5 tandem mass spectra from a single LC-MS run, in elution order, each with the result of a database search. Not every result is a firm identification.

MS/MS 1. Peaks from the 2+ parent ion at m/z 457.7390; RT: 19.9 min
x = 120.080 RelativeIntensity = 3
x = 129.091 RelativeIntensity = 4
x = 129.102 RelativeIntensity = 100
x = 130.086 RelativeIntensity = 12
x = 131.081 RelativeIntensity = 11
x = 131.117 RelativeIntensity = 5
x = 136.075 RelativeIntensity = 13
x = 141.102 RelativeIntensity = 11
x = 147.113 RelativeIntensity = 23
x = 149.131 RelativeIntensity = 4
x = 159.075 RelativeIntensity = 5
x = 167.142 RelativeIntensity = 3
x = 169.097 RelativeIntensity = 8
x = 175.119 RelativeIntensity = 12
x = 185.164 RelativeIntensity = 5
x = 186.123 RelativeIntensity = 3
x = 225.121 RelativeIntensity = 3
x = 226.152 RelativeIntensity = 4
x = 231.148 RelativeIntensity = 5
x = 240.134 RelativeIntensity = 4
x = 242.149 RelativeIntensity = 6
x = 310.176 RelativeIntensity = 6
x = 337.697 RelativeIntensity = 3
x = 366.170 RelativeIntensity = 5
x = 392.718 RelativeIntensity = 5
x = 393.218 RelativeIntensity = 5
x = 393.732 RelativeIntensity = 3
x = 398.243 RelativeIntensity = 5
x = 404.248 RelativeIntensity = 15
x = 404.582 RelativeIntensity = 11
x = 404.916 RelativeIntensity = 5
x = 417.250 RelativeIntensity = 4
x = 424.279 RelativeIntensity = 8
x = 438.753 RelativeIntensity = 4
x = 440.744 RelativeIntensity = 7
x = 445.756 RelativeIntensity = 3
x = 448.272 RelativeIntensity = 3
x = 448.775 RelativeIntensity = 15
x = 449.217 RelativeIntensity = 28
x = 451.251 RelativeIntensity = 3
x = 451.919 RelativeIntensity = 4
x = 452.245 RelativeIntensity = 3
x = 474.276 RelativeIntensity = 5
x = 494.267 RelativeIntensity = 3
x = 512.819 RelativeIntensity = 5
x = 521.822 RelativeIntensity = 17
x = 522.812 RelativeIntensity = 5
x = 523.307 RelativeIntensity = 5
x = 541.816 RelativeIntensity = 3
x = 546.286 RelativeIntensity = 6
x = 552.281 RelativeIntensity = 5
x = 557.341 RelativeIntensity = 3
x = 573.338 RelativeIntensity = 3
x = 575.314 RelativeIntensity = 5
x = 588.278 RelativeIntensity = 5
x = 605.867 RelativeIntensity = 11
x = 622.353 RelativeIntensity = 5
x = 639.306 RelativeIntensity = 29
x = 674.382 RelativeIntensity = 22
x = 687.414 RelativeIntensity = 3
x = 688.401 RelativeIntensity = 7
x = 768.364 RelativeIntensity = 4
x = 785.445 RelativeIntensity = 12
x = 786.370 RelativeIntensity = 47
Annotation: y1 +K at 147.113 | y2 +Y at 310.176 | y4 +NQ at 552.281 | y5 +S at 639.306 | y6 +F at 786.370 | b6 at 768.364 | y1-H2O at 129.102 | y1-NH3 at 130.086 | b5-NH3 at 588.278 | imm. F at 120.080 | imm. Y at 136.075
Candidates, best first:
1. KFSNQYK (prob. 80%)

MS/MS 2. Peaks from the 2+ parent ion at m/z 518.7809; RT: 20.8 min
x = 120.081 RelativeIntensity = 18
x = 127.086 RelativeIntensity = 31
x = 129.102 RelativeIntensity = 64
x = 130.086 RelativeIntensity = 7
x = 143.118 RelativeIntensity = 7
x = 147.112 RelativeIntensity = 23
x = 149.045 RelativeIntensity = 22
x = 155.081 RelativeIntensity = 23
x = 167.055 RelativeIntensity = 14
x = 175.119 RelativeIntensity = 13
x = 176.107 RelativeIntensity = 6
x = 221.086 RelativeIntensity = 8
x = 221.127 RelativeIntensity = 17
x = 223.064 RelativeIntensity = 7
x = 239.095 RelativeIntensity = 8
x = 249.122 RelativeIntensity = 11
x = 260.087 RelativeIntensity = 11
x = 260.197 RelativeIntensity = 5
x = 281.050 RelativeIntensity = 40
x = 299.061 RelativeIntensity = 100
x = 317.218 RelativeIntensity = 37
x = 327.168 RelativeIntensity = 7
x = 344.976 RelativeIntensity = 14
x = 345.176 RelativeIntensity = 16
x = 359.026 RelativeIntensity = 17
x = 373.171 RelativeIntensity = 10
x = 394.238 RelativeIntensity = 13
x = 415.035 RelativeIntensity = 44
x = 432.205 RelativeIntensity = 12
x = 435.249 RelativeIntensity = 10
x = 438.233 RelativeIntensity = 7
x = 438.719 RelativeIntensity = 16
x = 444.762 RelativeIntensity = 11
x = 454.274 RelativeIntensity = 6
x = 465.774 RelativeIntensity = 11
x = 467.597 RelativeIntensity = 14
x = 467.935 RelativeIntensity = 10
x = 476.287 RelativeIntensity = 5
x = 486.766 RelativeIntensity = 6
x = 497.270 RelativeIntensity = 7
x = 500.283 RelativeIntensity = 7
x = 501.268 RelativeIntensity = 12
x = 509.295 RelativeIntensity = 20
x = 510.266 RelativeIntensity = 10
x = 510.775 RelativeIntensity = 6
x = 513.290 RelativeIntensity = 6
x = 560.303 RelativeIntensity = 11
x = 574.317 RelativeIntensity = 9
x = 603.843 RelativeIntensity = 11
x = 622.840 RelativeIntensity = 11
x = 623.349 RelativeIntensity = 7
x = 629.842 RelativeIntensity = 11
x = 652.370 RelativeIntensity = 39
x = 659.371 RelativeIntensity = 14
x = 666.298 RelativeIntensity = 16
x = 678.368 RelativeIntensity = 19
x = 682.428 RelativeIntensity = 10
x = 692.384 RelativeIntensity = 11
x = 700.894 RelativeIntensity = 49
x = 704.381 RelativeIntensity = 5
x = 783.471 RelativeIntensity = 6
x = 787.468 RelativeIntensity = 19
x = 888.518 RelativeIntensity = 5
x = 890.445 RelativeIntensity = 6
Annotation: no assignments
Candidates, best first: no peptide assigned

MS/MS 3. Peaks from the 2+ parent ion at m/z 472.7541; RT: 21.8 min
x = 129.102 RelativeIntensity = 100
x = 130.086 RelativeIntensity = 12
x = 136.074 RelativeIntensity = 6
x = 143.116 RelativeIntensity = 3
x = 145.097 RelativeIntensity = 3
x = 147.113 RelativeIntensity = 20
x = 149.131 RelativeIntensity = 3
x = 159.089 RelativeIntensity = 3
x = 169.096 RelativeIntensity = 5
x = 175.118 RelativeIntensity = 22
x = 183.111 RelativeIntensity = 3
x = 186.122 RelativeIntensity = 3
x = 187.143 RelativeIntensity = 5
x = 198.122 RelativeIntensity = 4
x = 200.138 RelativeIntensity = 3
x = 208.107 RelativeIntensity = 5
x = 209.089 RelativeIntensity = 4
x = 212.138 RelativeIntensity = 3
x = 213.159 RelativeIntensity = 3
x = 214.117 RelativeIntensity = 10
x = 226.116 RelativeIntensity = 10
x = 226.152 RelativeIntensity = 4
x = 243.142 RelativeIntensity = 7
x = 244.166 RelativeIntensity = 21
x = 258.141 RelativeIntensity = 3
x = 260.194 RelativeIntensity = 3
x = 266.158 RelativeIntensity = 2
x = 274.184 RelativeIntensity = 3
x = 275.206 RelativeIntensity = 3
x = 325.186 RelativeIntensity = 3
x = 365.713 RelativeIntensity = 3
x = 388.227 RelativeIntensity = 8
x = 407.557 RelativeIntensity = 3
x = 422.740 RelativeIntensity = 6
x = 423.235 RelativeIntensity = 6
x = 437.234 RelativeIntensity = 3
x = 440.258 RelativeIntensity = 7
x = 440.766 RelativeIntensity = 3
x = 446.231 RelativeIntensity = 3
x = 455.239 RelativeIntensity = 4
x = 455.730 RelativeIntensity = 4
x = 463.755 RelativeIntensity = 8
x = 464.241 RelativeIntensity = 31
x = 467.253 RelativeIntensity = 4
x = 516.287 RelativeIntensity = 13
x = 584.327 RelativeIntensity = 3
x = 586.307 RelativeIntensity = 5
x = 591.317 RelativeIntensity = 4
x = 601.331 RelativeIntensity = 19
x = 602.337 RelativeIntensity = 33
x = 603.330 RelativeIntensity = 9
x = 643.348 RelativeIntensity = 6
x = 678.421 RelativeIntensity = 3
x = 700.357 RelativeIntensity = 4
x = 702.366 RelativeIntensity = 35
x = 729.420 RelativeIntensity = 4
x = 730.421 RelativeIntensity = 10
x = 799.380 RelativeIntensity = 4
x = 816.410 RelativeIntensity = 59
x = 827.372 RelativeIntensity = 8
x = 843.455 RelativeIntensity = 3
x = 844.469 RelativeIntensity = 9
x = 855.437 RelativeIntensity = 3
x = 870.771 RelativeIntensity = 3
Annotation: y1 +R at 175.118 | y2 +V at 274.184 | y3 +N at 388.227 | y4 +Q at 516.287 | y5 +W at 702.366 | y6 +N at 816.410 | b2 +KN at 243.142 | y6-NH3 at 799.380 | b2-NH3 at 226.116 | precursor-H2O++ at 463.755 | precursor-NH3++ at 464.241 | imm. W at 159.089
Candidates, best first:
1. KNWQNVR (prob. 95%)
Elemental formula: C41H65N15O11
Backbone bonds with an ion: 6 of 6
Order not shown by the fragments: none

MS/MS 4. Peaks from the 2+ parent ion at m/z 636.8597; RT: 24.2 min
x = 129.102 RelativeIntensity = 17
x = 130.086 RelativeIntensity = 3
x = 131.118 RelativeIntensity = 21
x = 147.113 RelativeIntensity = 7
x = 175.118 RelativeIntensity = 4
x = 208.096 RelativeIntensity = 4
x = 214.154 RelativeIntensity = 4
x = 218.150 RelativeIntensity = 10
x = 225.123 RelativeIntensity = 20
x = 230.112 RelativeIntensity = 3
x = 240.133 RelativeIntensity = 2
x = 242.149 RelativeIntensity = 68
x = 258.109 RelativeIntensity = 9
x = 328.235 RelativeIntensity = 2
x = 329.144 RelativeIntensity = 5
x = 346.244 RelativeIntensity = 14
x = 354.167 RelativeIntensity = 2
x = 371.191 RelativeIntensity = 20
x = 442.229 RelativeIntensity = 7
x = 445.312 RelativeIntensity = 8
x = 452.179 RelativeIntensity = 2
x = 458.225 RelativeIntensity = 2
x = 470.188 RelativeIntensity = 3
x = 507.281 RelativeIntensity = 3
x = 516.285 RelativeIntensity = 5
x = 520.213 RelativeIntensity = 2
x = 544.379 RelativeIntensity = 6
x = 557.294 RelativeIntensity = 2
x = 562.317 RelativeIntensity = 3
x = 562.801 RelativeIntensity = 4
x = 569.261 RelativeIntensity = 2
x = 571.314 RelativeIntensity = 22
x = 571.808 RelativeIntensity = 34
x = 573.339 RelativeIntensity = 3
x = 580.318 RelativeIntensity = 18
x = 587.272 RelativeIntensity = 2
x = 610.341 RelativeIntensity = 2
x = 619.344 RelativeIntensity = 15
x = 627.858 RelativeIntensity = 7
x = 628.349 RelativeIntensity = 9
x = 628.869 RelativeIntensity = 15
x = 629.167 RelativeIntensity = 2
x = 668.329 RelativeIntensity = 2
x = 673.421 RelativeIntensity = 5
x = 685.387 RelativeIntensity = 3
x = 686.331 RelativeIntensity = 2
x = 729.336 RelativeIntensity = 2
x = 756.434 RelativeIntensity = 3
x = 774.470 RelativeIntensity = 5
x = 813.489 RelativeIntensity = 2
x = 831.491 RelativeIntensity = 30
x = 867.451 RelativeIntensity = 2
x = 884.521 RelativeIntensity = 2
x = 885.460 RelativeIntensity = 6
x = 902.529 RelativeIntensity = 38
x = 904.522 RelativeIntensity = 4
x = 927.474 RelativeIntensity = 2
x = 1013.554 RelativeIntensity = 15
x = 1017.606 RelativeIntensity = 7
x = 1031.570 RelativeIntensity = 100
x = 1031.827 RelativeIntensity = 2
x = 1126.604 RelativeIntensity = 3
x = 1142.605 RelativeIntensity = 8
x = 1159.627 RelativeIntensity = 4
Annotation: y1 +K at 147.113 | y2 +A at 218.150 | y3 +K at 346.244 | y4 +V at 445.312 | y5 +V at 544.379 | y6 +E at 673.421 | y7 +T at 774.470 | y8 +G at 831.491 | y9 +A at 902.529 | y10 +E at 1031.570 | y10++ at 516.285 | y11 +Q at 1159.627 | y11++ at 580.318 | b2 +IQ at 242.149 | b3 +E at 371.191 | b4 +A at 442.229 | b7 +GTE at 729.336 | b9 +VV at 927.474 | b11 +KA at 1126.604 | y1-H2O at 129.102 | y1-NH3 at 130.086 | y3-H2O at 328.235 | y9-H2O at 884.521 | y10-H2O at 1013.554 | y10-H2O++ at 507.281 | y11-NH3 at 1142.605 | y11-H2O++ at 571.314 | y11-NH3++ at 571.808 | b2-NH3 at 225.123 | b3-NH3 at 354.167 | a2 at 214.154 | precursor-H2O++ at 627.858 | precursor-NH3++ at 628.349 | internal AGT at 230.112 | internal QE at 258.109 | internal QEA at 329.144
Candidates, best first:
1. IQEAGTEVVKAK (prob. 99%)
Elemental formula: C55H97N15O19
Backbone bonds with an ion: 11 of 11
Order not shown by the fragments: none

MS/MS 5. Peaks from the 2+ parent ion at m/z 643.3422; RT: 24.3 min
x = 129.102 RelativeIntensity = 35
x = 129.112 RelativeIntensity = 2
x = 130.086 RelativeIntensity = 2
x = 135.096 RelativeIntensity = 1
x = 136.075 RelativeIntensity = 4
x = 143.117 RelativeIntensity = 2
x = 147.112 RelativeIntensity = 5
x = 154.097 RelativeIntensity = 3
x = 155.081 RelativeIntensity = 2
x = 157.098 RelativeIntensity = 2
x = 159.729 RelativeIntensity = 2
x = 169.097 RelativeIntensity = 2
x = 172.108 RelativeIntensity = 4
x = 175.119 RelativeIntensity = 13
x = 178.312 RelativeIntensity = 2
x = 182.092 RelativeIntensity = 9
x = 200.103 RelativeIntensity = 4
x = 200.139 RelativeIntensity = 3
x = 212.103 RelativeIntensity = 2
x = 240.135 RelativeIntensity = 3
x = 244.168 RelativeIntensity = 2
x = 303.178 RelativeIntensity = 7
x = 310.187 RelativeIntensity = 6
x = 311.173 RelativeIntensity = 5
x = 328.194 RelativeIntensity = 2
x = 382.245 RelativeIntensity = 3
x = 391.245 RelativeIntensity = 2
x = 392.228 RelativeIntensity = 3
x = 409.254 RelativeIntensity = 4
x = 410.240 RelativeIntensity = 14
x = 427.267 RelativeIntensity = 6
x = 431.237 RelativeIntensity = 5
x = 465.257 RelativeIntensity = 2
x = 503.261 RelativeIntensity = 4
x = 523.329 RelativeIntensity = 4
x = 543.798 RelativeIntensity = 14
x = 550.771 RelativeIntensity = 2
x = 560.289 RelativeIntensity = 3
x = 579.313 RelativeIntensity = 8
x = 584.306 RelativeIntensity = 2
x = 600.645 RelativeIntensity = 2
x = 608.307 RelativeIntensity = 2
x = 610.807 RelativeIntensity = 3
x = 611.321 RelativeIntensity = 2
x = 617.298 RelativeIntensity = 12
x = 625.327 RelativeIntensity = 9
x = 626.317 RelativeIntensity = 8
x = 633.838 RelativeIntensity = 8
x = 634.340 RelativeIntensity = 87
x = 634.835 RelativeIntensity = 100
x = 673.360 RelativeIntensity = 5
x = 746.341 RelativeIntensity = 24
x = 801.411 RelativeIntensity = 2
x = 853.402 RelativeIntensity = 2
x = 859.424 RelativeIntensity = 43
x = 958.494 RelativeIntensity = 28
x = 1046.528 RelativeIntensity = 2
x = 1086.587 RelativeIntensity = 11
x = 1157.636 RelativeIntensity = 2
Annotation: y1 +R at 175.119 | y3 +GA at 303.178 | y5 +AE at 503.261 | y6 +N at 617.298 | y7 +E at 746.341 | y8 +L at 859.424 | y9 +V at 958.494 | y10 +K at 1086.587 | y10++ at 543.798 | y11 +A at 1157.636 | y11++ at 579.313 | b2 +QA at 200.103 | b3 +K at 328.194 | b4 +V at 427.267 | b7++ +LEN at 392.228 | b2-H2O at 182.092 | b3-H2O at 310.187 | b3-NH3 at 311.173 | b4-H2O at 409.254 | b4-NH3 at 410.240 | b5-NH3 at 523.329 | a2 at 172.108 | precursor-H2O++ at 634.340 | precursor-NH3++ at 634.835 | internal AK at 200.139 | imm. R at 129.112
Candidates, best first:
1. QAKVLENAEGAR (prob. 99%)
Elemental formula: C53H92N18O19
Backbone bonds with an ion: 9 of 11
Order not shown by the fragments: A8-E9, G10-A11

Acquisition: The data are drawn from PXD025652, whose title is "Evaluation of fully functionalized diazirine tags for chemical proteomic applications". Sample from Homo sapiens. Photo-affinity labeling with fully functionalized diazirine tags was used to compare the proteins captured by different tags and probes in human cells. Labeled proteins were enriched on streptavidin and quantified by TMT 10-plex proteomics. The enzyme used for digestion was trypsin. Fragment spectra were generated by HCD and measured on Orbitrap Fusion Lumos.